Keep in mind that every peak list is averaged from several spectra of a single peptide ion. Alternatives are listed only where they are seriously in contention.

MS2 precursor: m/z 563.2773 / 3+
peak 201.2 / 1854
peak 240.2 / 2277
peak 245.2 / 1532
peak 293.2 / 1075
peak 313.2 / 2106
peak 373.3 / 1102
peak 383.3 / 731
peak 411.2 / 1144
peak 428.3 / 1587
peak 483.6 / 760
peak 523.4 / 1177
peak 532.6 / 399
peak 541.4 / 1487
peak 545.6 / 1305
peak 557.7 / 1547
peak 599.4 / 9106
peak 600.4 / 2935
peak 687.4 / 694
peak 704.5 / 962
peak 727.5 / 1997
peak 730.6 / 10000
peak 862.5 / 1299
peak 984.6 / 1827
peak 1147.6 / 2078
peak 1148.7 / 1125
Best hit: PNESLYEQKPEEPK
Assignment confidence: fairly high, 90%
Formula: C74H114N18O27 | Share of listed intensity explained: 65% | Residues whose order the peaks leave open: P1-S4, E7-Q8, P10-E11, E12-K14
Identified fragments: 313.2 = a3 | 373.3 = y3 | 383.3 = y9^3 | 411.2 = b4-NH3 | 428.3 = b4 | 483.6 = y8-H2O^2 | 523.4 = b5-H2O | 541.4 = b5 | 545.6 = b9^2 | 557.7 = parent-H2O^3 | 599.4 = y5 | 600.4 = y5 M+1 | 687.4 = b6-NH3 | 704.5 = b6 | 727.5 = y6 | 984.6 = y8 | 1147.6 = y9 | 1148.7 = y9 M+1

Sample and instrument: Organism of origin: Zea mays. Which fragmentation method? HCD. Low-resolution MS/MS; allow 0.5 m/z on fragment masses.